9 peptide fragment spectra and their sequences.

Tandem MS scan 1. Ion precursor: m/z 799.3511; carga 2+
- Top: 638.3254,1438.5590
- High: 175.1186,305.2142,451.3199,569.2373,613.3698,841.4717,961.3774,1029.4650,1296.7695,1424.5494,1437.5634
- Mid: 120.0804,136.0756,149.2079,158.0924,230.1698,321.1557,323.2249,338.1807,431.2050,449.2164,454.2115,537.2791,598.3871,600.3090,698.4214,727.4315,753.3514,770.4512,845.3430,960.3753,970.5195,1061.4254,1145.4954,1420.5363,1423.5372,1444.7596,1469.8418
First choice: [+304.2071]-C[+45.9877]DFEDTAQYR [fairly high, 90%]
Peak labels:
mz,ion
638.3254,y5
175.1186,y1
1029.4650,y8
569.2373,b2
305.2142,intact tag
158.0924,y1-NH3
120.0804,immonium F
753.3514,y6
321.1557,y2-NH3
136.0756,immonium Y
537.2791,y4
338.1807,y2
845.3430,b4
1061.4254,b6
960.3753,b5
454.2115,b1
449.2164,y3-NH3

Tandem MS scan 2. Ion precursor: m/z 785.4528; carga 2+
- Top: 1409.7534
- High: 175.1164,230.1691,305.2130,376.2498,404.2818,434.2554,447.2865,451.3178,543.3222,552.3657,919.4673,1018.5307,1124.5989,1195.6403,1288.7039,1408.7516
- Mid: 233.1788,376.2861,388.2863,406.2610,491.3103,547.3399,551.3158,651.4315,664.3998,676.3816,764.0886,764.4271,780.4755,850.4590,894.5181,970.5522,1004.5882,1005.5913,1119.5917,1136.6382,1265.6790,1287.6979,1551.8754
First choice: [TMTpro]-ELENEVTK[TMTpro] [high, 99%]
Calculated mass: 1568.8907 Da | Bonds covered: 7 of 7 | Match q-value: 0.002
Peak labels:
mz,ion
919.4673,b5
305.2130,intact tag
552.3657,y2
434.2554,b1
451.3178,y1
1018.5307,b6
676.3816,b3
894.5181,y5
651.4315,y3
1136.6382,y7
406.2610,a1
547.3399,b2
780.4755,y4

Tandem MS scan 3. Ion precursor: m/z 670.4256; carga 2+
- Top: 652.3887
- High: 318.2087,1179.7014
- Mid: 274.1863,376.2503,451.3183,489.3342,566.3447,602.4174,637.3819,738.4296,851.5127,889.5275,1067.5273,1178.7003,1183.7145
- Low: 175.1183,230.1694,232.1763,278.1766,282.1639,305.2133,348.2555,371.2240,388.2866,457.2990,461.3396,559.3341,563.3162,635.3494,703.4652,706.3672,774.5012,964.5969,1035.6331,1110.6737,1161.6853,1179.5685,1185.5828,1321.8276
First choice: [TMTpro]-AILTADK[TMTpro] [high, 99%]
Calculated mass: 1338.8368 Da | Bonds covered: 6 of 6 | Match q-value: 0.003
Peak labels:
mz,ion
451.3183,y1
376.2503,b1
489.3342,b2
602.4174,b3
738.4296,y4
889.5275,b6
851.5127,y5
637.3819,y3
566.3447,y2
703.4652,b4
964.5969,y6
305.2133,intact tag
774.5012,b5
348.2555,a1
461.3396,a2

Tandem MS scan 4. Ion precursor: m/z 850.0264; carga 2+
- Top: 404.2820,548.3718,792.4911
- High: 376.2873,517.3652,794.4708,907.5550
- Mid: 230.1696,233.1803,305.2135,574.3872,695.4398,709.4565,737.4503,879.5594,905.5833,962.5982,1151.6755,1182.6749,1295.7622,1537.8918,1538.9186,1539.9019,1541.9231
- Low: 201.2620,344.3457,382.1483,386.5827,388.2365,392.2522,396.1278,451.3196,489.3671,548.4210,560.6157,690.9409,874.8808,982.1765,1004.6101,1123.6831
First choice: [TMTpro]-VIGYGLPFPK[TMTpro] [high, 99%]
Calculated mass: 1698.0366 Da | Bonds covered: 9 of 9 | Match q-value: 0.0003
Peak labels:
mz,ion
548.3718,y2
792.4911,y4
404.2820,b1
907.5550,b6
794.4708,b5
376.2873,a1
517.3652,b2
737.4503,b4
879.5594,a6
305.2135,intact tag
574.3872,b3
709.4565,a4
695.4398,y3
1151.6755,b8
1182.6749,y8
905.5833,y5
962.5982,y6
1295.7622,y9
1123.6831,a8
451.3196,y1
1004.6101,b7
489.3671,a2

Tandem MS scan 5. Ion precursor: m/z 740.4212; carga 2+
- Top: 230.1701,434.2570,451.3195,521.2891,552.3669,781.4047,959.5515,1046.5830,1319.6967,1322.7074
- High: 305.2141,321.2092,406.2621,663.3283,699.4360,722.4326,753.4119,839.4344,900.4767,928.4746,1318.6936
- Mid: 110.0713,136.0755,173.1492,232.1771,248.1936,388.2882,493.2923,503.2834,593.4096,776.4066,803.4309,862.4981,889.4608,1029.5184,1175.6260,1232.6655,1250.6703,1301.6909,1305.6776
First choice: [TMTpro]-ESPYFTK[TMTpro] [high, 99%]
Calculated mass: 1478.8266 Da | Bonds covered: 6 of 6 | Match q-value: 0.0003
Peak labels:
mz,ion
434.2570,b1
959.5515,y5
521.2891,b2
451.3195,y1
552.3669,y2
1046.5830,y6
781.4047,b4
699.4360,y3
928.4746,b5
305.2141,intact tag
406.2621,a1
753.4119,a4
900.4767,a5
1029.5184,b6
862.4981,y4
493.2923,a2
136.0755,immonium Y
503.2834,b2-H2O

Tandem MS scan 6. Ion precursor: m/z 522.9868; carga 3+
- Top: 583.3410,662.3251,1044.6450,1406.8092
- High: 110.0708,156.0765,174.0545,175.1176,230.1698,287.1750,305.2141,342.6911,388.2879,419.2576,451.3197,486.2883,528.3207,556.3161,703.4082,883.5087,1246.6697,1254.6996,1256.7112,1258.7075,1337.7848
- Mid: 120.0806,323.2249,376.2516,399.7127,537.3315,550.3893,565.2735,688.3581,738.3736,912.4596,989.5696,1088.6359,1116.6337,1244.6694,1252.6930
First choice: [TMTpro]-DREAQLVK[TMTpro] [fairly high, 90%]
Calculated mass: 1565.9386 Da | Bonds covered: 2 of 7 | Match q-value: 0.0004
Peak labels:
mz,ion
451.3197,y1
305.2141,intact tag
550.3893,y2
1116.6337,b7
688.3581,b3-NH3
1088.6359,a7

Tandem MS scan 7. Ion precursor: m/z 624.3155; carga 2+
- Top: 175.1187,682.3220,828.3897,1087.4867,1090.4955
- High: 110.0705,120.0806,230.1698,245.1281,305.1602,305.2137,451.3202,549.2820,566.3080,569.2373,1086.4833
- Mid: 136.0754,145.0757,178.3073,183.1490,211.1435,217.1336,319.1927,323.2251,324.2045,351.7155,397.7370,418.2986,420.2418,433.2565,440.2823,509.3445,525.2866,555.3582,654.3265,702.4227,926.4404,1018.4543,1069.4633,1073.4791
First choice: [+304.2071]-DC[+45.9877]IPFFR [fairly high, 90%]
Peak labels:
mz,ion
828.3897,y6
175.1187,y1
682.3220,b3
549.2820,y4-NH3
120.0806,immonium F
566.3080,y4
305.1602,y2-NH3
569.2373,b2
245.1281,PF internal
305.2137,intact tag
654.3265,a3
217.1336,PF-CO internal
420.2418,b1
211.1435,IP internal
926.4404,b5
183.1490,IP-CO internal

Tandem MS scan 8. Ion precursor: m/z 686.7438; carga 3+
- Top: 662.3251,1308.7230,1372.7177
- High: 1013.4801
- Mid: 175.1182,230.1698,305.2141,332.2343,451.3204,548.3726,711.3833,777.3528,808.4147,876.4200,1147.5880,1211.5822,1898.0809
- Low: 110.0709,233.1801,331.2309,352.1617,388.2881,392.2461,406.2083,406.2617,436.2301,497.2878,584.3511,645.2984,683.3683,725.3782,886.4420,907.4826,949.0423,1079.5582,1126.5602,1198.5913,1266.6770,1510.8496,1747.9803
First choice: [TMTpro]-SFSGPGGPSK[TMTpro]PK[TMTpro] [fairly high, 90%]
Calculated mass: 2057.2091 Da | Bonds covered: 4 of 11 | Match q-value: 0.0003
Peak labels:
mz,ion
548.3726,y2
305.2141,intact tag
451.3204,y1
392.2461,b1
683.3683,b4
1510.8496,b10

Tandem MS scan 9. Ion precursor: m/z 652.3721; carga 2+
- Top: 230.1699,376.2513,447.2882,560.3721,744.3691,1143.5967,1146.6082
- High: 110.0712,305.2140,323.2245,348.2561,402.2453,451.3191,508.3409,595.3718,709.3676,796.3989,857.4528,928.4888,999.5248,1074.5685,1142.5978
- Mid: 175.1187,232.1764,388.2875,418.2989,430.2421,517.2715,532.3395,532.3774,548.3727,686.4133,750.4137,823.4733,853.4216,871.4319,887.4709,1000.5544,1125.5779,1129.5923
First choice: [+304.2071]-AAIC[+45.9877]SGK[+304.2071] [fairly high, 90%]
Peak labels:
mz,ion
447.2882,b2
376.2513,b1
744.3691,y4
560.3721,b3
928.4888,y6
305.2140,intact tag
595.3718,y3
451.3191,y1
709.3676,b4
508.3409,y2
857.4528,y5
348.2561,a1
796.3989,b5
853.4216,b6
532.3774,a3

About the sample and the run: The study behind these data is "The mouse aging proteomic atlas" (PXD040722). The sample was obtained from Mus musculus. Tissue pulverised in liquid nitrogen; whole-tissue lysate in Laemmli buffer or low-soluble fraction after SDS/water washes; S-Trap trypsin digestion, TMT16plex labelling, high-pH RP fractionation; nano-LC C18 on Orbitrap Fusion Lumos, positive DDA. Proteins were digested with trypsin. Acquired on Orbitrap Fusion Lumos.